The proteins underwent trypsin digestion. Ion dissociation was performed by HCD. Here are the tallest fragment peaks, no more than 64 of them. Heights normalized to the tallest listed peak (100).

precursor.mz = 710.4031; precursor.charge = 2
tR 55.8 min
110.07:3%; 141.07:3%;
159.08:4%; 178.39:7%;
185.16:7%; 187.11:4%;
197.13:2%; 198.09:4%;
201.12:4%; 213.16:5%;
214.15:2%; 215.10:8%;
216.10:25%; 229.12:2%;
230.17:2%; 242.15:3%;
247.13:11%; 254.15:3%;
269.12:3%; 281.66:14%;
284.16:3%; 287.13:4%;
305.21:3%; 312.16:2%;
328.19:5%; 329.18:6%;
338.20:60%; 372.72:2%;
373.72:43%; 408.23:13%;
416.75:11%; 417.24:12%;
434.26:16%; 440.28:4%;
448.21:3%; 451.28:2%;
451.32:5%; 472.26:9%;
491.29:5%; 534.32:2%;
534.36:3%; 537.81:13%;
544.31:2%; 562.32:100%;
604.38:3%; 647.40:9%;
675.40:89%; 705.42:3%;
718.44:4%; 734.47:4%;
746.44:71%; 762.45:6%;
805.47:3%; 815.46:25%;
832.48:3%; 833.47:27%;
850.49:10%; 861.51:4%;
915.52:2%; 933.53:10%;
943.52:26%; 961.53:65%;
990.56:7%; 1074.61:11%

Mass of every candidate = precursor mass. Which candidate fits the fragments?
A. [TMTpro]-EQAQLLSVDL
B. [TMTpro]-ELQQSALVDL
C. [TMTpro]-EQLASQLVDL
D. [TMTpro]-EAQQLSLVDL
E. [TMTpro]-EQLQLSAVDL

Final answer: C, [TMTpro]-EQLASQLVDL. Tally of matched b and y ions: 4 for A, 5 for B, 8 for C, 5 for D and 6 for E.

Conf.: 99%
Peak assignments:
ion	m/z
int(AS-H2O)	141.07
int(AS)	159.08
int(LV-CO)	185.16
int(VD-CO)	187.11
int(SQ-H2O)	198.09
int(LV)	213.16
int(QL-CO)	214.15
int(VD)	215.10
int(SQ)	216.10
y2-H2O	229.12
int(QL)	242.15
y2	247.13
int(ASQ-H2O)	269.12
int(ASQ)	287.13
cleaved tag	305.21
y3-H2O	328.19
int(SQL)	329.18
b1	434.26
a2	534.32
b2-H2O	544.31
b2	562.32
a3	647.40
b3	675.40
a4	718.44
b4	746.44
a5	805.47
b5-H2O	815.46
b5	833.47
a6	933.53
b6-H2O	943.52
b6	961.53
b7	1074.61